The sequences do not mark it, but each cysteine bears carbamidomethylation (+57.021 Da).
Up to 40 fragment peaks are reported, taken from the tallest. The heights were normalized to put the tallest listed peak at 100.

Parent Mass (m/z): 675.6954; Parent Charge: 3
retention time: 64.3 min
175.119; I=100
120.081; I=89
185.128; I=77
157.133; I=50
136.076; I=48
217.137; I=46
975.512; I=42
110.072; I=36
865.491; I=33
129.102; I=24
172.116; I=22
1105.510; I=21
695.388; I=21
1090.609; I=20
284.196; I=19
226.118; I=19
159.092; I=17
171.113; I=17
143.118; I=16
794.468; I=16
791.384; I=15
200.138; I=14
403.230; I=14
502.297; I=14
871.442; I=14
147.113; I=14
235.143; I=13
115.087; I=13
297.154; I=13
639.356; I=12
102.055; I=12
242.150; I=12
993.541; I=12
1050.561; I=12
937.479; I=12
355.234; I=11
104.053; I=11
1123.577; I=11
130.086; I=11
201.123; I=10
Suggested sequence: IAVALEIGADLPSNHVIDR with a sodium ion in place of a proton (+21.982 Da) (unlocalised)
Probability correct: 90%
Protein match: Protein arginine N-methyltransferase 5 (PRMT5, O14744)
Protein positions: 202-220
Neutral mass: 2024.064 Da
Fragment matches:
immonium E	102.055
immonium H	110.072
internal AV-28	143.118
a2	157.133
internal AV	171.113
y1	175.119
b2	185.128
internal AVA	242.150
b3	284.196
b4	355.234
y3	403.230
y4	502.297
y5	639.356
y16^2	871.442
y8	937.479
b10	975.512
y9	1050.561

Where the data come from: The sample was sourced from Homo sapiens. Pull-down proteins separated by gel; bands excised and in-gel digested; nanoLC (Easy nLC 1000) coupled to Q Exactive, data-dependent acquisition, MS1 resolution 70,000, m/z 300–1600. The enzyme used for digestion was trypsin. Note that the data were acquired on Q Exactive with HCD fragmentation.